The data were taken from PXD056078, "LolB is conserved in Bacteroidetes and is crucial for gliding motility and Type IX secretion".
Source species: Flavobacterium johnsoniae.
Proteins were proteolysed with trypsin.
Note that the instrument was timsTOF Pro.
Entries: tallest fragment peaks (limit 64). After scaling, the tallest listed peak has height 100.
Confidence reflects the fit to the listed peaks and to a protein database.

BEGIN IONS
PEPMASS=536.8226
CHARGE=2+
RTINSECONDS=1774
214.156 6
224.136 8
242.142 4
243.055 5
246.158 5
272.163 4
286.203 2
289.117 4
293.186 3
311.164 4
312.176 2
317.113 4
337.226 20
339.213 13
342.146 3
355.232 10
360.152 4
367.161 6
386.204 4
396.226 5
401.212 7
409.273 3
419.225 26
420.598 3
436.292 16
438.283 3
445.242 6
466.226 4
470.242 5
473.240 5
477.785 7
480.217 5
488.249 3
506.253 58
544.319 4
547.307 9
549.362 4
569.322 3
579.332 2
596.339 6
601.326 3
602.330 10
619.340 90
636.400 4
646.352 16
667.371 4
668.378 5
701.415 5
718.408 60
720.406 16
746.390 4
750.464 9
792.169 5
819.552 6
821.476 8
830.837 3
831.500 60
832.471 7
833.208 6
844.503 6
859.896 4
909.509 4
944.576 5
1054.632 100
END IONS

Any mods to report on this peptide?
None to report.

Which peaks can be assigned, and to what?
y(4): 419.23
y(5) +S: 506.25
y(6) +I: 619.34
y(7) +V: 718.41
y(8) +L: 831.50
y(9) +L: 944.58
b(3) +QLL: 355.23
y(4)-18: 401.21
y(5)-18: 488.25
y(6)-18: 601.33
b(2)-18: 224.14
b(3)-18: 337.23
b(4)-18: 436.29
b(6)-18: 636.40
b(9)-17: 909.51
a(2): 214.16
SNSA internal: 360.15

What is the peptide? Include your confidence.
{"QLLVISNSAK": "99%"}

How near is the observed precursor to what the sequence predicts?
The error is +1.7 ppm relative to the theoretical m/z of 536.8217.

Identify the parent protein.
Uncharacterized protein (Fjoh_1153, A5FKT6), residues 8 to 17.